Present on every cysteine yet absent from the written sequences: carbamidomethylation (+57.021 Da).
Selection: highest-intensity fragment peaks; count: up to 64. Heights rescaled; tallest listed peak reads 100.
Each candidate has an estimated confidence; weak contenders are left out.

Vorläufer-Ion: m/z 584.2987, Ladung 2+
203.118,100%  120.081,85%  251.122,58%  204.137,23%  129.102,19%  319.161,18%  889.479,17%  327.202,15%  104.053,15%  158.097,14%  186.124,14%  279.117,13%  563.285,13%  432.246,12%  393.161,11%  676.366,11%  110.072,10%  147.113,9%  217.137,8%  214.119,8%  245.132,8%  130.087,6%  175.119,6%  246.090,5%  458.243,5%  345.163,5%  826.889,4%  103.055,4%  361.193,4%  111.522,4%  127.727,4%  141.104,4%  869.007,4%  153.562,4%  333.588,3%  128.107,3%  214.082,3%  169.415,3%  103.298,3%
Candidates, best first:
1) FMNVLMLDGK - 99%
PTMs: none
Molecular formula: C52H86N12O14S2
Calculated mass: 1166.5828 Da
Precursor mass error: +0.1 ppm
Intensity explained: 67%
Bond coverage: 8 of 9
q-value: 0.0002
Protein: Small ribosomal subunit protein uS7 (rpsG, Q0K610)
Residues: 26-35
Species: Cupriavidus necator
Measured neutral mass: 1166.583 Da
Stretches of unproven order: F1-M2
Ion assignments: 104.05 Imm-M, 120.08 Imm-F, 129.10 y1-18, 130.09 y1-17, 147.11 y1, 186.12 y2-18, 204.14 y2, 214.12 internal NV, 217.14 internal LM-28, 245.13 internal LM, 246.09 internal MN, 251.12 a2, 279.12 b2, 319.16 y3, 327.20 internal NVL, 393.16 b3, 432.25 y4, 458.24 internal MNVL, 563.29 y5, 676.37 y6, 889.48 y8

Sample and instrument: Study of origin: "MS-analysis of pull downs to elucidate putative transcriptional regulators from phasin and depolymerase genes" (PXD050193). This one is from Cupriavidus necator H16. Conditions of this sample: strain: Re2058/pCB113 (derived from H16); material: promoter pull-down eluate from crude protein extract; medium: mineral salts medium with canola oil and urea; treatment: promoter DNA pull-down. The protease used was trypsin. The peptides were measured on Q Exactive HF. Processing: isotope clusters collapsed and converted to charge 1; other peaks left as measured.